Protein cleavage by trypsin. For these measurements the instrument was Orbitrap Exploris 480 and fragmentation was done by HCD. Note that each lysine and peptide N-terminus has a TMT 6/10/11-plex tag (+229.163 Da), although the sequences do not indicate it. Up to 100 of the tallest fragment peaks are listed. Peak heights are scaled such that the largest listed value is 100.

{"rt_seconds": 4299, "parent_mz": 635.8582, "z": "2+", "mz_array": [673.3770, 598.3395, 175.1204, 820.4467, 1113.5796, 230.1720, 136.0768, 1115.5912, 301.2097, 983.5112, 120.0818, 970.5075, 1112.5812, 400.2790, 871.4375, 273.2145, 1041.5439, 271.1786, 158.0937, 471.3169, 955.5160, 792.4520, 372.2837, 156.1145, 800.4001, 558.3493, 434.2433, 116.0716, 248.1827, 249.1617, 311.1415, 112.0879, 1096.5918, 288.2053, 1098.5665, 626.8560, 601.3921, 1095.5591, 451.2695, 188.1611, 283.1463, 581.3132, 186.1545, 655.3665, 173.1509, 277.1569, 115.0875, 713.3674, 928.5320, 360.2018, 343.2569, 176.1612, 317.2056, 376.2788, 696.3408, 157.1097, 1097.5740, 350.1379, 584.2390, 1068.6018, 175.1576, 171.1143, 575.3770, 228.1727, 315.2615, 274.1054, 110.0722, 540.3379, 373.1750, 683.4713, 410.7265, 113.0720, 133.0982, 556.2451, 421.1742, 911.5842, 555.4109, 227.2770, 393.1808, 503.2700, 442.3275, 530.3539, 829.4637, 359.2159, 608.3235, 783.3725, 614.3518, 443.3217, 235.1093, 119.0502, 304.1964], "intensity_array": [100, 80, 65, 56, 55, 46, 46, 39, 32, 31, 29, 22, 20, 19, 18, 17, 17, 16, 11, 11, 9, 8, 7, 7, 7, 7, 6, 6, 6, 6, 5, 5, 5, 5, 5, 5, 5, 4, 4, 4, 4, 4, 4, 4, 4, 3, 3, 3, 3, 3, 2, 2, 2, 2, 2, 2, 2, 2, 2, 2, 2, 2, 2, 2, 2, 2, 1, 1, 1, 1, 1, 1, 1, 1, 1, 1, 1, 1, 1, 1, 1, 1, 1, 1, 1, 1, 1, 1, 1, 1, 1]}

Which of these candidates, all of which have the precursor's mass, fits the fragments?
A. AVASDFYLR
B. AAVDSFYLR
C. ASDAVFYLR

A, peptide AVASDFYLR.

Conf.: 99%
Marked peaks: 112.0879 [immonium R-NH3], 120.0818 [immonium F], 136.0768 [immonium Y], 157.1097 [y1-H2O], 158.0937 [y1-NH3], 171.1143 [int. VA], 175.1204 [y1], 230.1720 [tag ion], 249.1617 [int. YL-CO], 271.1786 [y2-NH3], 273.2145 [a1], 274.1054 [int. ASD], 277.1569 [int. YL], 283.1463 [int. FY-CO], 288.2053 [y2], 301.2097 [b1], 311.1415 [int. FY], 350.1379 [int. SDF], 372.2837 [a2], 373.1750 [int. VASD], 400.2790 [b2], 421.1742 [int. ASDF], 434.2433 [y3-NH3], 443.3217 [a3], 451.2695 [y3], 471.3169 [b3], 530.3539 [a4], 540.3379 [b4-H2O], 558.3493 [b4], 581.3132 [y4-NH3], 598.3395 [y4], 626.8560 [prec-H2O^2], 655.3665 [b5-H2O], 673.3770 [b5], 696.3408 [y5-NH3], 713.3674 [y5], 783.3725 [y6-NH3], 792.4520 [a6], 800.4001 [y6], 820.4467 [b6], 871.4375 [y7], 955.5160 [a7], 970.5075 [y8], 983.5112 [b7], 1068.6018 [a8], 1096.5918 [b8]